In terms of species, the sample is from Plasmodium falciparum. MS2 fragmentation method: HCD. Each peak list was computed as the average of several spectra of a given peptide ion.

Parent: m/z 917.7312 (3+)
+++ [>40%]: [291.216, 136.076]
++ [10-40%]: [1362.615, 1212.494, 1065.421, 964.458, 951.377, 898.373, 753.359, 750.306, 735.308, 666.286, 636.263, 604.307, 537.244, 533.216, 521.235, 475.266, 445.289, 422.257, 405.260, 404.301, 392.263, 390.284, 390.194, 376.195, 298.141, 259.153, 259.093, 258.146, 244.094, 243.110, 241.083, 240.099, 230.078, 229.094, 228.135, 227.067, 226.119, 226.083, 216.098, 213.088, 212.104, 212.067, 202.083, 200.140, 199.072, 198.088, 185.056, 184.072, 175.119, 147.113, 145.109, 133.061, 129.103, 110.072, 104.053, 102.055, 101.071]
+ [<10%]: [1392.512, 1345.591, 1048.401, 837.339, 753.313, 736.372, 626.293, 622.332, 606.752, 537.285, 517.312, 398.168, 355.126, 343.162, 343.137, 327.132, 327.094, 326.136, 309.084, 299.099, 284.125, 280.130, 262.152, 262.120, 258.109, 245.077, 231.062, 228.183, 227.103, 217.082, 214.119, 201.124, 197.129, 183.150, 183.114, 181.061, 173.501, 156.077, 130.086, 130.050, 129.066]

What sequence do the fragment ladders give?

For precursor m/z 917.7312 and charge 3+: neutral mass 2750.172 Da.

Beginning at water plus a proton (19.018), read the y ions from the C-terminus:
y1 175.119: +156.101 = R
y2 262.152: +87.033 = S
y3 376.195: +114.043 = N
y4 475.266: +99.071 = V
y5 622.332: +147.066 = F
y6 736.372: +114.040 = N
y8 964.458: +228.086 = a gap (could be M + P, or N + N, in either order)
From the last y ion to the intact peptide (MH+): 1786.72 = an unread stretch

b fragments, read from the N-terminus, starting with one proton (1.007):
b1 259.153: +258.146 = N with the terminal +144.10
b2 390.194: +131.041 = M
b3 521.235: +131.041 = M
b4 636.263: +115.028 = D
b5 750.306: +114.043 = N
b6 837.339: +87.033 = S
b7 951.377: +114.038 = N
b8 1065.421: +114.044 = N
b9 1212.494: +147.073 = F

b 1212.494 plus y 964.458 differs from the neutral mass plus two protons by 575.23 = an unread stretch

These singly charged ions give only part of the sequence: [+144.1021]-NMMDNSNNF[gap 575.23][gap 228.086]NFVNSR.

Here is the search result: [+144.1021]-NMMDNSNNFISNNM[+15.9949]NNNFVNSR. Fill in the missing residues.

ISNNM[+15.9949] accounts for the 575.23 gap (calc. 575.237).
NN accounts for the 228.086 gap (calc. 228.086).
Peptide mass: 2750.172 Da (calculated).

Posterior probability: 99%
Fragment ions: immonium M at 104.05; whole tag at 145.11; y(1) at 175.12; b(1) at 259.15; y(2) at 262.15; y(3) at 376.20; b(2) at 390.19; y(4) at 475.27; b(3) at 521.24; y(5) at 622.33; b(4) at 636.26; y(6) at 736.37; b(5) at 750.31; b(6) at 837.34; b(7) at 951.38; y(8) at 964.46; b(8)-NH3 at 1048.40; b(8) at 1065.42; b(9) at 1212.49; y(12)-CH4SO at 1362.62